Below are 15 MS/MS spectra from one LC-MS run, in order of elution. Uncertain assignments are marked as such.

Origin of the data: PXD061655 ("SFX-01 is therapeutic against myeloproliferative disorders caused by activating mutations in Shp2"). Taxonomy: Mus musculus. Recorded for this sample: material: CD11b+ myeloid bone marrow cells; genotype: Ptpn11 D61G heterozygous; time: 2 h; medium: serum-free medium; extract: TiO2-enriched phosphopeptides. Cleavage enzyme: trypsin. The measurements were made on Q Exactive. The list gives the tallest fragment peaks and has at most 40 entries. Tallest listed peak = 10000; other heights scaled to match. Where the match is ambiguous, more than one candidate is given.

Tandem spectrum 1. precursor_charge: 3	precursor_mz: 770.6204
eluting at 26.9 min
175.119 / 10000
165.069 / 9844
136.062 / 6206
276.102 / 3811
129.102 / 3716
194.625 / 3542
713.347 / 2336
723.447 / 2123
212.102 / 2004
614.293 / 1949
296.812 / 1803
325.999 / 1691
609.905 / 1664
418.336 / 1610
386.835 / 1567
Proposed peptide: M[+15.9949]QNS[+79.9663]DDERPQVS[+79.9663]DEDGRR (60%)
Explained peaks:
* 175.119 = y(1)
* 194.625 = y(3)^2+
* 212.102 = b(2)-CH4SO
* 276.102 = b(2)
* 614.293 = y(5)-H2O
* 713.347 = y(12)-H3PO4^2+

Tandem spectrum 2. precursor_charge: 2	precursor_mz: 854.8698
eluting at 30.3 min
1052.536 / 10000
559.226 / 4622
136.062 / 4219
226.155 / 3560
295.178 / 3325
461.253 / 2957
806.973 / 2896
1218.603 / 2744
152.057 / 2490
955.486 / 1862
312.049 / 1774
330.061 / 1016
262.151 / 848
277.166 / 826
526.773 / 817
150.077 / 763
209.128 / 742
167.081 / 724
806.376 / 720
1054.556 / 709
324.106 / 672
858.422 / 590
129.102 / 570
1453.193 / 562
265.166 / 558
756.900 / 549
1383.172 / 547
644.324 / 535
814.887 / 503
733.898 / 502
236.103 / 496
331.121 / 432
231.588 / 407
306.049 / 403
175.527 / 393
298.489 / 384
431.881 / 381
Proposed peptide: KPS[+79.9663]PS[+79.9663]PPPPTATESR (90%)
Explained peaks:
* 209.128 = b(2)-NH3
* 226.155 = b(2)
* 262.151 = y(2)
* 295.178 = b(3)-H3PO4
* 526.773 = y(10)^2+
* 559.226 = b(5)-H3PO4
* 955.486 = y(9)
* 1052.536 = y(10)
* 1218.603 = y(12)-H3PO4

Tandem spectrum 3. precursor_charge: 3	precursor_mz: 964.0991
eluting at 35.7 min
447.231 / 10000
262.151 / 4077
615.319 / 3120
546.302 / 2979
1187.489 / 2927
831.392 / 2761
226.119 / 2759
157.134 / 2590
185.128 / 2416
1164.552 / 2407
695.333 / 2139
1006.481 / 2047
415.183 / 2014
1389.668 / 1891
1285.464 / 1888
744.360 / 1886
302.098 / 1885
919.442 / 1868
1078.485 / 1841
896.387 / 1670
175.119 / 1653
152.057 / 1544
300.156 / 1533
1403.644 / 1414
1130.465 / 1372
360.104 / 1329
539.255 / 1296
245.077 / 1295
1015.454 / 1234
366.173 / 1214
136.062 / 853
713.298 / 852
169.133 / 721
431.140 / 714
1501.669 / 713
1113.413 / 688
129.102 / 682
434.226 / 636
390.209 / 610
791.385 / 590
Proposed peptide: TSNHVGNGEIS[+79.9663]PVEPQGTSGATQQDTAK (90%)
Explained peaks:
* 129.102 = y(1)-H2O
* 300.156 = internal GEI
* 434.226 = y(4)
* 539.255 = b(5)
* 695.333 = y(14)^2+
* 791.385 = y(7)
* 896.387 = b(9)
* 919.442 = y(9)
* 1006.481 = y(10)
* 1078.485 = b(11)-H3PO4
* 1164.552 = y(12)
* 1389.668 = y(14)
* 1403.644 = b(14)-H3PO4
* 1501.669 = y(15)-NH3

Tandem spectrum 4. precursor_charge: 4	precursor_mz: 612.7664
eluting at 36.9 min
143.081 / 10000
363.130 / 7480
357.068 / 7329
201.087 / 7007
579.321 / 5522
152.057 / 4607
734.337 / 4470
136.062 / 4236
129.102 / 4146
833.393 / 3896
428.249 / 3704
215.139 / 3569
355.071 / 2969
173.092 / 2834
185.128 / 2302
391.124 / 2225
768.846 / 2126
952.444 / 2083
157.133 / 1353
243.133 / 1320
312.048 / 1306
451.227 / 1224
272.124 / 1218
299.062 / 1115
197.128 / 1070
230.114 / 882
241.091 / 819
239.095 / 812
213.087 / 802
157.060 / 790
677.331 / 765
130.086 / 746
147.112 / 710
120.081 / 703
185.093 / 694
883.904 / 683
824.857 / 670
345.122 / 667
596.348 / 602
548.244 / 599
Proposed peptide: AAELAETQS[+79.9663]EEEKEEDFREK (85%)
Explained peaks:
* 120.081 = imm. F
* 129.102 = y(1)-H2O
* 130.086 = y(1)-NH3
* 143.081 = b(2)
* 147.112 = y(1)
* 272.124 = b(3)
* 548.244 = internal EDFR
* 579.321 = y(4)
* 677.331 = y(5)-NH3
* 734.337 = y(11)^2+
* 768.846 = y(12)-H3PO4^2+
* 952.444 = y(7)

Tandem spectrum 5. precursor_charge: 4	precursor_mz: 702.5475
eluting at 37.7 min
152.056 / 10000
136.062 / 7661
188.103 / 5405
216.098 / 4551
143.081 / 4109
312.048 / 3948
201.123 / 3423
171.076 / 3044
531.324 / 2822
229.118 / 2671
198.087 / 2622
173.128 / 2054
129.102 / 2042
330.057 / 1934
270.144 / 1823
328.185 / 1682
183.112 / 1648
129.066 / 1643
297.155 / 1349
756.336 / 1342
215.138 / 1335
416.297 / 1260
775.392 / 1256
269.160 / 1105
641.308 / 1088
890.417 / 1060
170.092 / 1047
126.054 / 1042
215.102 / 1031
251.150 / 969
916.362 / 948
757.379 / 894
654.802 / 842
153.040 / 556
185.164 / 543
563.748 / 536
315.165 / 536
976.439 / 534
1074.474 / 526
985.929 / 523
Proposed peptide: NTVDLVNTHHLHS[+79.9663]SS[+79.9663]DDEDDRLK (30%) or NTVDLVNTHHLHSS[+79.9663]S[+79.9663]DDEDDRLK (25%) or NTVDLVNTHHLHS[+79.9663]S[+79.9663]SDDEDDRLK (20%) or NTVDLVNT[+79.9663]HHLHS[+79.9663]SSDDEDDRLK (5%)
Explained peaks under the best match:
* 129.102 = y(1)-H2O
* 188.103 = a(2)
* 198.087 = b(2)-H2O
* 216.098 = b(2)
* 297.155 = b(3)-H2O
* 315.165 = b(3)
* 328.185 = internal VDL
* 416.297 = y(3)
* 531.324 = y(4)
* 757.379 = y(6)-H2O
* 775.392 = y(6)
* 890.417 = y(7)
* 1074.474 = y(9)-H3PO4

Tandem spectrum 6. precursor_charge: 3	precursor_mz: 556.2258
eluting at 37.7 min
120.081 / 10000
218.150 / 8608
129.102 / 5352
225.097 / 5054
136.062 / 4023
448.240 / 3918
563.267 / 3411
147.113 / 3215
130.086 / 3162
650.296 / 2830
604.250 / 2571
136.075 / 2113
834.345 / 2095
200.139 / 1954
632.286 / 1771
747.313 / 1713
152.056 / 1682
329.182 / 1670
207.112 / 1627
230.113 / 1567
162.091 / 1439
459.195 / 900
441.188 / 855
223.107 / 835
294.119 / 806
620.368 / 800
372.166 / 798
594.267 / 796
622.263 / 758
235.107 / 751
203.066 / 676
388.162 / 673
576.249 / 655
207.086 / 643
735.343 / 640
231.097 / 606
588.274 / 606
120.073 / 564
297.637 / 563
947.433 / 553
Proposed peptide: FSHSYLS[+79.9663]DSDTEAK (85%) or FSHSYLSDS[+79.9663]DTEAK (10%)
Explained peaks under the best match:
* 120.081 = imm. F
* 129.102 = y(1)-H2O
* 130.086 = y(1)-NH3
* 136.075 = imm. Y
* 147.113 = y(1)
* 200.139 = y(2)-H2O
* 203.066 = internal DS
* 207.086 = internal SH-H2O
* 207.112 = a(2)
* 218.150 = y(2)
* 225.097 = internal SH
* 231.097 = internal TE
* 235.107 = b(2)
* 329.182 = y(3)-H2O
* 372.166 = b(3)
* 388.162 = internal HSY
* 441.188 = b(4)-H2O
* 448.240 = y(4)
* 459.195 = b(4)
* 563.267 = y(5)
* 594.267 = a(5)
* 604.250 = b(5)-H2O
* 622.263 = b(5)
* 632.286 = y(6)-H2O
* 650.296 = y(6)
* 735.343 = b(6)
* 747.313 = y(7)-H2O
* 834.345 = y(8)-H3PO4
* 947.433 = y(9)-H3PO4

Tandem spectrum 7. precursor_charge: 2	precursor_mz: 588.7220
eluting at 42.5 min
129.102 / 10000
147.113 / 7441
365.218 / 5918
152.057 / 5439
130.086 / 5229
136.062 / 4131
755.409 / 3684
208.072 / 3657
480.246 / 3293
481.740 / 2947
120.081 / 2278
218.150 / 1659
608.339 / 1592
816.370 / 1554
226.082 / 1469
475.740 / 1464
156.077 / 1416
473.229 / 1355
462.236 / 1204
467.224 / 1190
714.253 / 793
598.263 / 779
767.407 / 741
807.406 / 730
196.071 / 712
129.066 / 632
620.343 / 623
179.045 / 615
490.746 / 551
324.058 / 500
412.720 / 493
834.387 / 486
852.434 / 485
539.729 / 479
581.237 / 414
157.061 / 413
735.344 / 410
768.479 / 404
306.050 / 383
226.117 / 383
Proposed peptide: SS[+79.9663]S[+79.9663]FKDFAK (50%) or S[+79.9663]SS[+79.9663]FKDFAK (45%)
Explained peaks under the best match:
* 120.081 = imm. F
* 129.102 = y(1)-H2O
* 130.086 = y(1)-NH3
* 147.113 = y(1)
* 157.061 = b(2)-H3PO4
* 218.150 = y(2)
* 324.058 = b(3)-H3PO4
* 365.218 = y(3)
* 412.720 = y(7)-H3PO4^2+
* 462.236 = y(4)-H2O
* 480.246 = y(4)
* 539.729 = p-H3PO4^2+
* 608.339 = y(5)
* 714.253 = b(6)-H3PO4
* 755.409 = y(6)

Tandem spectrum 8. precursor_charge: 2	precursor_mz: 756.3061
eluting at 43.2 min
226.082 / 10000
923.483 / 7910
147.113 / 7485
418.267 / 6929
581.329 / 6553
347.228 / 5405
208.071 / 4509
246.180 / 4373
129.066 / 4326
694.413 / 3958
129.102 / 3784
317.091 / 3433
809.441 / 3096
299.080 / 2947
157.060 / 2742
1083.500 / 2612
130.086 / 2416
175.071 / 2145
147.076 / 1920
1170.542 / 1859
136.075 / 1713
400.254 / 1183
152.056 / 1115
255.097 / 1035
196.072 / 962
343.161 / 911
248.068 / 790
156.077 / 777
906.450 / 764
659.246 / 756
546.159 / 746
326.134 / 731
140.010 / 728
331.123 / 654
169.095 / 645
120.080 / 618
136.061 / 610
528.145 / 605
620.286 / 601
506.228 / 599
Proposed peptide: SSS[+79.9663]SC[+57.0215]NDLYATVK (90%)
Explained peaks:
* 129.102 = y(1)-H2O
* 130.086 = y(1)-NH3
* 136.075 = imm. Y
* 147.076 = a(2)
* 147.113 = y(1)
* 157.060 = b(2)-H2O
* 175.071 = b(2)
* 246.180 = y(2)
* 248.068 = internal SC[+57.0215]
* 331.123 = b(4)-H3PO4
* 343.161 = internal NDL
* 347.228 = y(3)
* 400.254 = y(4)-H2O
* 418.267 = y(4)
* 506.228 = internal NDLY
* 581.329 = y(5)
* 620.286 = y(11)-H3PO4^2+
* 694.413 = y(6)
* 809.441 = y(7)
* 906.450 = y(8)-NH3
* 923.483 = y(8)
* 1083.500 = y(9)
* 1170.542 = y(10)

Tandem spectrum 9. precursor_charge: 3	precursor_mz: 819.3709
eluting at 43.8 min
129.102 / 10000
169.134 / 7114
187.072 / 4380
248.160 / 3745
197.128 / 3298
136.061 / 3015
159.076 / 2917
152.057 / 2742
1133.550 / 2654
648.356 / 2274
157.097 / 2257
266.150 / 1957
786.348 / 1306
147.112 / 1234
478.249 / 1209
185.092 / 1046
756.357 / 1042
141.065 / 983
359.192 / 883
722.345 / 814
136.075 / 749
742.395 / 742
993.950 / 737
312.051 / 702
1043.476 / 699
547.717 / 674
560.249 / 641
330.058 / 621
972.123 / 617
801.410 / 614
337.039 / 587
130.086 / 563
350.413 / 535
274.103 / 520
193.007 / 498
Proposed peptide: GESPVTADVSRGS[+79.9663]PEC[+57.0215]VGLTETK (75%) or GESPVTADVS[+79.9663]RGSPEC[+57.0215]VGLTETK (15%)
Explained peaks under the best match:
* 129.102 = y(1)-H2O
* 130.086 = y(1)-NH3
* 147.112 = y(1)
* 159.076 = a(2)
* 187.072 = b(2)
* 248.160 = y(2)
* 274.103 = b(3)
* 359.192 = y(3)-H2O
* 478.249 = y(4)
* 648.356 = y(6)
* 993.950 = y(18)^2+
* 1043.476 = y(19)^2+
* 1133.550 = y(10)

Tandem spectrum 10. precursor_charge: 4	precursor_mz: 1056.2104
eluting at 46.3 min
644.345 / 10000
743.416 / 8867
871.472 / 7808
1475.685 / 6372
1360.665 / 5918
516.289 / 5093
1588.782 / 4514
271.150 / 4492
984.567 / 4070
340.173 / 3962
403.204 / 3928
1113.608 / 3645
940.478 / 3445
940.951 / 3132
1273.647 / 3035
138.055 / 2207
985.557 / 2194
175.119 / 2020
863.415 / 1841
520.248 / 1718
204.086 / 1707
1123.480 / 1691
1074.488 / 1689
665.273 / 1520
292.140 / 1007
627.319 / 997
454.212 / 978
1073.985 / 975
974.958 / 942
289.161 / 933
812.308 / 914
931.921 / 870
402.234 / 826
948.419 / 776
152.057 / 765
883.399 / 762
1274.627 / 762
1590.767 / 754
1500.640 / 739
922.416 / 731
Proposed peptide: RNS[+79.9663]NLM[+15.9949]QANQTENHQLAES[+79.9663]PGHLDSC[+57.0215]ELQVQLNNR (90%) or RNS[+79.9663]NLM[+15.9949]QANQT[+79.9663]ENHQLAESPGHLDSC[+57.0215]ELQVQLNNR (5%)
Explained peaks under the best match:
* 175.119 = y(1)
* 271.150 = b(2)
* 289.161 = y(2)
* 292.140 = internal PGH
* 340.173 = b(3)-H3PO4
* 403.204 = y(3)
* 454.212 = b(4)-H3PO4
* 516.289 = y(4)
* 520.248 = internal PGHLD
* 644.345 = y(5)
* 665.273 = b(5)
* 743.416 = y(6)
* 812.308 = b(6)
* 863.415 = y(14)^2+
* 871.472 = y(7)
* 974.958 = b(17)-H3PO4^2+
* 984.567 = y(8)
* 1113.608 = y(9)
* 1273.647 = y(10)
* 1360.665 = y(11)
* 1475.685 = y(12)
* 1588.782 = y(13)

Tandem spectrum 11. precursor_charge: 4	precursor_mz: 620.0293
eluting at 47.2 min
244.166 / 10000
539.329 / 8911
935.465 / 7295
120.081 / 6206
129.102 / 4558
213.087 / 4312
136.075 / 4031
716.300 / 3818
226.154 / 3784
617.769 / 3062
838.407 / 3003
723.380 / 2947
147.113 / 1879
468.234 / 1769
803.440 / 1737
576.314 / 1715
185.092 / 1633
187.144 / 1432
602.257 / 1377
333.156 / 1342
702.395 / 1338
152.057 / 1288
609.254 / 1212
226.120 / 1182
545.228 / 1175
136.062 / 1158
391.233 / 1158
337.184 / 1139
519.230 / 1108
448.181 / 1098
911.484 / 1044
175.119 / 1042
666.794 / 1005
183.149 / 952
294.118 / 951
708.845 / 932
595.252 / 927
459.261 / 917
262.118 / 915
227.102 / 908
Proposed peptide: KPESC[+57.0215]NPQSHS[+79.9663]PLPDFNAFPK (75%) or KPESC[+57.0215]NPQS[+79.9663]HSPLPDFNAFPK (20%)
Explained peaks under the best match:
* 120.081 = imm. F
* 129.102 = y(1)-H2O
* 147.113 = y(1)
* 185.092 = internal PD-CO
* 213.087 = internal PD
* 226.120 = internal PQ
* 226.154 = b(2)
* 227.102 = internal PE
* 244.166 = y(2)
* 262.118 = internal FN
* 333.156 = internal FNA
* 337.184 = b(3)-H2O
* 391.233 = y(3)
* 448.181 = internal DFNA
* 468.234 = y(8)^2+
* 576.314 = y(5)
* 602.257 = b(5)
* 617.769 = b(11)-H3PO4^2+
* 716.300 = b(6)
* 723.380 = y(6)
* 838.407 = y(7)
* 935.465 = y(8)

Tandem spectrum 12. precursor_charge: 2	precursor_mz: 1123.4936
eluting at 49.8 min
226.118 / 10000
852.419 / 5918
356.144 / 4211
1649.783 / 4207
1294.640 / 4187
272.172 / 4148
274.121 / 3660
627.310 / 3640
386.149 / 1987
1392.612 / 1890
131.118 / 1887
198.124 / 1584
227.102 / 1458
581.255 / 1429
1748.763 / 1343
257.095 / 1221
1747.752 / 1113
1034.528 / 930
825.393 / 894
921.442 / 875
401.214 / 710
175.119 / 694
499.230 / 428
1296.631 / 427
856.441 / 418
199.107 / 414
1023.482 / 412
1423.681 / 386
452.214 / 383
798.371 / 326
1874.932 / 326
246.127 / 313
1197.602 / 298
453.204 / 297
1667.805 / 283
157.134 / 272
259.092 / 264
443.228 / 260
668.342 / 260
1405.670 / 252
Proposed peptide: LC[+57.0215]PQPEEPYLS[+79.9663]PQPEEPR (99%)
Explained peaks:
* 175.119 = y(1)
* 198.124 = internal PQ-CO
* 199.107 = internal PE-CO
* 226.118 = internal PQ
* 227.102 = internal PE
* 246.127 = a(2)
* 259.092 = internal EE
* 272.172 = y(2)
* 274.121 = b(2)
* 356.144 = internal PEE
* 386.149 = internal C[+57.0215]PQ
* 401.214 = y(3)
* 452.214 = internal PQPE
* 499.230 = b(4)
* 581.255 = internal PQPEE
* 627.310 = y(5)
* 825.393 = y(14)-H3PO4^2+
* 852.419 = y(7)
* 921.442 = y(8)-H3PO4
* 1034.528 = y(9)-H3PO4
* 1197.602 = y(10)-H3PO4
* 1294.640 = y(11)-H3PO4
* 1392.612 = y(11)
* 1423.681 = y(12)-H3PO4
* 1649.783 = y(14)-H3PO4
* 1747.752 = y(14)
* 1748.763 = y(14) iso1

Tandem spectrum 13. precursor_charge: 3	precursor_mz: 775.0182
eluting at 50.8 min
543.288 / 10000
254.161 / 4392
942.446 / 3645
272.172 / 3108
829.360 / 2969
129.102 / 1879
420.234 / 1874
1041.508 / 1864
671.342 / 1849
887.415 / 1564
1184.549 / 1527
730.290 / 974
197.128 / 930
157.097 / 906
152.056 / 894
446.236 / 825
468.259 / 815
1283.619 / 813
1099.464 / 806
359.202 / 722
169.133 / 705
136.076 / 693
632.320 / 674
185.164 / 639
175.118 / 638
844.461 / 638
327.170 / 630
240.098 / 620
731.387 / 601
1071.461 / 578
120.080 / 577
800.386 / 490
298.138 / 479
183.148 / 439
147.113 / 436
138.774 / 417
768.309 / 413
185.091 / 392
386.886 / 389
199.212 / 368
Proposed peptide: RPPS[+79.9663]PDVIVLS[+79.9663]DSEQPSSPR (98%)
Explained peaks:
* 157.097 = internal PS-CO
* 175.118 = y(1)
* 185.091 = internal PS
* 254.161 = b(2)
* 272.172 = y(2)
* 327.170 = y(6)-H2O^2+
* 359.202 = y(3)
* 420.234 = b(4)-H3PO4
* 446.236 = y(4)
* 543.288 = y(5)
* 632.320 = b(6)-H3PO4
* 671.342 = y(6)
* 730.290 = b(6)
* 731.387 = b(7)-H3PO4
* 800.386 = y(7)
* 829.360 = b(7)
* 844.461 = b(8)-H3PO4
* 887.415 = y(8)
* 942.446 = b(8)
* 1041.508 = b(9)
* 1071.461 = y(10)-H3PO4
* 1184.549 = y(11)-H3PO4
* 1283.619 = y(12)-H3PO4

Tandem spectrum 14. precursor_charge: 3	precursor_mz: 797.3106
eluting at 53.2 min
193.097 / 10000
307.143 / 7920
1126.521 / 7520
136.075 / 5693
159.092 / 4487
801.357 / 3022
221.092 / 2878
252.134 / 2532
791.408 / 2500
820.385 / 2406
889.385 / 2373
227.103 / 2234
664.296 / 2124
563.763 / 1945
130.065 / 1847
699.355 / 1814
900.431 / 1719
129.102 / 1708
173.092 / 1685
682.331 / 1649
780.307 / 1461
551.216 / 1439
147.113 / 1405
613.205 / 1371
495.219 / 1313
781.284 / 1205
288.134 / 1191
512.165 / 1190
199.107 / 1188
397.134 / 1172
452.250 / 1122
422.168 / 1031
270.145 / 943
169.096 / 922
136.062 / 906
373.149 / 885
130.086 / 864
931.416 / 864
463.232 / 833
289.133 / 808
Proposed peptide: GYTS[+79.9663]EDDTWEPEVHLEDC[+57.0215]K (60%) or GYT[+79.9663]SEDDTWEPEVHLEDC[+57.0215]K (20%) or GYTSEDDT[+79.9663]WEPEVHLEDC[+57.0215]K (20%)
Explained peaks under the best match:
* 129.102 = y(1)-H2O
* 130.086 = y(1)-NH3
* 136.075 = imm. Y
* 147.113 = y(1)
* 159.092 = imm. W
* 193.097 = a(2)
* 199.107 = internal EP-CO
* 221.092 = b(2)
* 227.103 = internal EP
* 288.134 = internal TW
* 289.133 = y(2)-H2O
* 307.143 = y(2)
* 422.168 = y(3)
* 463.232 = internal PEVH
* 495.219 = internal HLED
* 551.216 = y(4)
* 563.763 = y(9)^2+
* 664.296 = y(5)
* 801.357 = y(6)
* 900.431 = y(7)
* 1126.521 = y(9)

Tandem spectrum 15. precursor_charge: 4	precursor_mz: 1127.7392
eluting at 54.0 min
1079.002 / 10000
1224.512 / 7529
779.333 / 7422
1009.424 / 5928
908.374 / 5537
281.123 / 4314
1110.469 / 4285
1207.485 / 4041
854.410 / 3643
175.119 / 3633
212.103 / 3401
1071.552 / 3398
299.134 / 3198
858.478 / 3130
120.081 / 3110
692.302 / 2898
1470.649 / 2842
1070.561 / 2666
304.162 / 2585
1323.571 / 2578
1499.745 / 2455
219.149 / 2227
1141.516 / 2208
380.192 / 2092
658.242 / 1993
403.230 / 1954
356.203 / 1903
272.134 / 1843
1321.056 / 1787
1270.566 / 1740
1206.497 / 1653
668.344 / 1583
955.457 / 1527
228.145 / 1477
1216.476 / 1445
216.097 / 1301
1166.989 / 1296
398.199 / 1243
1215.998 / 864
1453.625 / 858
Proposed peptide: ARQPSQADTGEEDS[+79.9663]DEDYEKVPLPNSVFVNTTESC[+57.0215]EVER (98%)
Explained peaks:
* 120.081 = imm. F
* 175.119 = y(1)
* 212.103 = internal PN
* 216.097 = internal SQ
* 228.145 = b(2)
* 281.123 = internal PNS-H2O
* 299.134 = internal PNS
* 304.162 = y(2)
* 356.203 = b(3)
* 403.230 = y(3)
* 668.344 = b(6)
* 692.302 = y(5)
* 779.333 = y(6)
* 854.410 = b(8)
* 908.374 = y(7)
* 955.457 = b(9)
* 1009.424 = y(8)
* 1110.469 = y(9)
* 1141.516 = b(11)
* 1166.989 = b(21)-H3PO4^2+
* 1206.497 = y(10)-H2O
* 1207.485 = y(10)-NH3
* 1224.512 = y(10)
* 1270.566 = b(12)
* 1321.056 = b(23)^2+
* 1323.571 = y(11)
* 1453.625 = y(12)-NH3
* 1470.649 = y(12)